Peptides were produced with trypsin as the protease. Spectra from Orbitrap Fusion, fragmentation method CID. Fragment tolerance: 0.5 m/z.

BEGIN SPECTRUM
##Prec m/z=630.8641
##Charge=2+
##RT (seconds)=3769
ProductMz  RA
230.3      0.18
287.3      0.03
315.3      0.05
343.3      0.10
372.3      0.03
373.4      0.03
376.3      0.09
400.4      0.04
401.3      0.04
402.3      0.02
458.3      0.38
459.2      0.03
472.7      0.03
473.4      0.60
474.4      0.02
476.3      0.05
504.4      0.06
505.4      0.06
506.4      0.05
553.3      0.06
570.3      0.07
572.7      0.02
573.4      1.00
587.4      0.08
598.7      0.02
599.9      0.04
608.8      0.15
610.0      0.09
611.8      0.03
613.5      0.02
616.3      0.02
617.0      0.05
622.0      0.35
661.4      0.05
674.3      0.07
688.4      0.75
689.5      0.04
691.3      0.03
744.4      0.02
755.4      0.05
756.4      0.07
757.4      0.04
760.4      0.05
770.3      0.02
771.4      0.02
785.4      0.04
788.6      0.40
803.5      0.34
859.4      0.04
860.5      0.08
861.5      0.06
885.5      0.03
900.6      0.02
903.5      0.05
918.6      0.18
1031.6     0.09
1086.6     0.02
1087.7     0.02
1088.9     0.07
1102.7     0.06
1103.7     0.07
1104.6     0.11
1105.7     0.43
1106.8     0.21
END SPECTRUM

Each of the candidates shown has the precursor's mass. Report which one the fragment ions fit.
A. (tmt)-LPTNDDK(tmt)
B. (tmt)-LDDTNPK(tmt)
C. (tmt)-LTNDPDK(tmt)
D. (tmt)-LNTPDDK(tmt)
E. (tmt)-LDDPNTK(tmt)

B, namely (tmt)-LDDTNPK(tmt).

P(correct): 0.99
Fragment assignments: {"a1": 315.3, "b1": 343.3, "y1": 376.3, "b2": 458.3, "b2 iso1": 459.2, "y2": 473.4, "y2 iso1": 474.4, "y3-NH3": 570.3, "b3": 573.4, "y3": 587.4, "prec-H2O++": 622.0, "b4": 674.3, "y4": 688.4, "y4 iso1": 689.5, "b5-H2O": 770.3, "b5-NH3": 771.4, "y5-H2O": 785.4, "b5": 788.6, "y5": 803.5, "b6": 885.5, "y6-H2O": 900.6, "y6": 918.6}